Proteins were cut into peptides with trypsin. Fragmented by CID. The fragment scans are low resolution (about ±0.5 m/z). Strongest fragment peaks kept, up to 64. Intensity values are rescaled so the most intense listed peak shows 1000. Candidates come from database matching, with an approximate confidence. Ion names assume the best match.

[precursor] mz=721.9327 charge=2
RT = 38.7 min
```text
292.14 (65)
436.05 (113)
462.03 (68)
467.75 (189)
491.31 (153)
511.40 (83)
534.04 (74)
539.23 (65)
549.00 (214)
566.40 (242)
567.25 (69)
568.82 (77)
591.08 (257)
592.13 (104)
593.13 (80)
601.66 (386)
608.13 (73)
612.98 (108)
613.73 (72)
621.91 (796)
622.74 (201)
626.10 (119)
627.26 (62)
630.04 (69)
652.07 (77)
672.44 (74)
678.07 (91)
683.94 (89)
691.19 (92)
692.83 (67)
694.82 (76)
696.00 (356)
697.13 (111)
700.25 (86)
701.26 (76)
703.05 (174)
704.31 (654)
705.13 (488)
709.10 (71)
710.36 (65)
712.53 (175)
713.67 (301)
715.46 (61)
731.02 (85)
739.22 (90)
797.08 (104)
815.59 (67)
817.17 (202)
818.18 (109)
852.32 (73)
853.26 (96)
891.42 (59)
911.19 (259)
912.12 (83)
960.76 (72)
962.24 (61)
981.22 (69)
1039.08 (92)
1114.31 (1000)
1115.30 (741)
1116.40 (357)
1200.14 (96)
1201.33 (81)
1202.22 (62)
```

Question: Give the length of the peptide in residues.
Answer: Length: 15 residues.

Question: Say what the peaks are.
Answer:
534.04  y6+
591.08  y7+
704.31  y8+
817.17  y9+
1114.31  y12+
621.91  y13++
626.10  b6+
739.22  b7+
852.32  b8+
608.13  b6-H2O+
891.42  b9-H2O+
712.53  prec-H2O++
713.67  prec-NH3++
592.13  y7+ M+1
627.26  b6+ M+1
818.18  y9+ M+1
1115.30  y12+ M+1

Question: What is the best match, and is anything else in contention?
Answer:
#1 SIKPTVLIGSSGVGK (0.99)